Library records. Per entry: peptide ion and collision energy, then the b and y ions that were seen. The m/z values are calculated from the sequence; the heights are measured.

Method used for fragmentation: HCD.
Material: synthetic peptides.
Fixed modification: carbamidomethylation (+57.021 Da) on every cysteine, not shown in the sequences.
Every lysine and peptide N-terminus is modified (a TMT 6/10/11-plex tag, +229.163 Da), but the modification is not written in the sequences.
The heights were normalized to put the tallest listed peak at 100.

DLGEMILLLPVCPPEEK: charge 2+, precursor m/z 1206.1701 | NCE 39
345.197 29 b1+
376.276 25 y1+
458.281 12 b2+
505.318 18 y2+
515.303 14 b3+
634.361 6 y3+
644.345 66 b4+
731.414 23 y4+
775.386 83 b5+
828.466 100 y5+
888.470 77 b6+
988.497 23 y6+
1001.554 73 b7+
1087.566 2 y7+
1114.638 38 b8+
1184.618 30 y8+
1227.722 10 b9+
1297.702 4 y9+
1523.870 2 y11+

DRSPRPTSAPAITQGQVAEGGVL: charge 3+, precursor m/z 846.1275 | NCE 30
132.102 13 y1+
231.170 21 y2+
251.153 2 b2++
288.192 2 y3+
294.669 1 b3++
345.197 9 b1+
421.246 4 b5++
474.256 4 y5+
501.298 4 b2+
545.293 5 y6+
563.812 2 b8++
588.330 2 b3+
599.331 15 b9++
644.361 4 y7+
647.857 1 b10++
683.375 30 b11++
739.917 57 b12++
790.441 27 b13++
841.484 4 b5+
854.471 32 b14++
882.981 34 b15++
947.011 100 b16++
975.026 1 y20++
996.545 35 b17++
1032.063 29 b18++
1096.593 28 y22++
1125.095 13 b20++
1153.606 61 b21++
1203.140 5 b22++

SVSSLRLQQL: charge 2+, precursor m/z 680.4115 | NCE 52
132.102 18 y1+
260.160 8 y2+
317.202 91 b1+
388.219 1 y3+
416.271 60 b2+
430.264 4 b6++
503.303 72 b3+
522.314 3 y9++
590.335 100 b4+
657.404 12 y5+
703.419 24 b5+
857.520 3 y7+
944.552 6 y8+
1043.621 2 y9+

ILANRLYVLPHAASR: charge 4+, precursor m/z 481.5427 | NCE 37
175.119 13 y1+
262.151 4 y2+
271.146 17 y5++
319.672 16 y6++
333.188 20 y3+
343.254 5 b1+
376.214 3 y7++
399.263 8 b5++
404.225 74 y4+
455.805 12 b6++
507.315 4 b11+++
527.375 3 b3+
537.337 50 b7++
541.284 32 y5+
586.871 100 b8++
638.337 27 y6+
643.413 98 b9++
691.940 3 b10++
734.413 2 y13++
751.421 2 y7+
790.955 4 y14++
1073.667 1 b7+
1172.735 2 b8+

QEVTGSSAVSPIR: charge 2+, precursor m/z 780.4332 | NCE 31
175.119 59 y1+
288.203 2 y2+
358.229 72 b1+
385.256 24 y3+
472.288 18 y4+
487.271 100 b2+
571.356 6 y5+
586.340 58 b3+
642.393 7 y6+
687.387 28 b4+
729.425 11 y7+
744.409 15 b5+
816.457 12 y8+
831.441 13 b6+
873.479 47 y9+
918.473 16 b7+
974.527 82 y10+
989.510 45 b8+
1073.595 71 y11+
1088.578 61 b9+
1175.611 61 b10+
1202.638 79 y12+
1385.747 29 b12+